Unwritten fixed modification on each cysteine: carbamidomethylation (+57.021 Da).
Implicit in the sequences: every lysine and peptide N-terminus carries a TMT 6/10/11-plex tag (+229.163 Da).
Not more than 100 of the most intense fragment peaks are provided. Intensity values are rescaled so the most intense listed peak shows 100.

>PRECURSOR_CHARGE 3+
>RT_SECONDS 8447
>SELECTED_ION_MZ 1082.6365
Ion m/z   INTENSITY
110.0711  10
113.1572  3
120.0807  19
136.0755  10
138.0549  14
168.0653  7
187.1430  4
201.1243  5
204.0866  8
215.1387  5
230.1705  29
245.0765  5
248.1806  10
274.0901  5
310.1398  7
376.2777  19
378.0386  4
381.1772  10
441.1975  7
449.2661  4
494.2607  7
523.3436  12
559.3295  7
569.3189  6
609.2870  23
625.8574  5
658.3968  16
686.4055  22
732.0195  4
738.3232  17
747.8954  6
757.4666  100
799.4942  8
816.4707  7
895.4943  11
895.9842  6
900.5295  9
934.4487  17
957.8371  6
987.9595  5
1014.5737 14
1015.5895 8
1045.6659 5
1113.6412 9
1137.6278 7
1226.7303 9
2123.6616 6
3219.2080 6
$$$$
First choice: ITDVVPPDAIDELTVLVLVNTIYFK [0.90]
Modifications: only the fixed ones
Elemental formula: C147[13C]8H251N29[15N]2O43
Precursor error: +8.0 ppm
Intensity explained: 66%
Backbone bonds with an ion: 12 of 24
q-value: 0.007
Neutral mass: 3244.888 Da
Peak identities: 120.0807 is imm F | 136.0755 is imm Y | 187.1430 is int LT-CO | 201.1243 is int TV | 215.1387 is int LT | 230.1705 is whole tag | 245.0765 is int DE | 310.1398 is int PPD | 376.2777 is y1 | 381.1772 is int PPDA | 494.2607 is int PPDAI | 523.3436 is y2 | 559.3295 is b3 | 609.2870 is int PPDAID | 658.3968 is b4 | 686.4055 is y3 | 757.4666 is b5 | 799.4942 is y4 | 900.5295 is y5 | 1014.5737 is y6 | 1113.6412 is y7 | 1137.6278 is b9 | 1226.7303 is y8

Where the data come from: This sample is of Canis lupus origin. Recorded for this sample: material: serum. Proteins were proteolysed with trypsin. Data acquired on Q Exactive.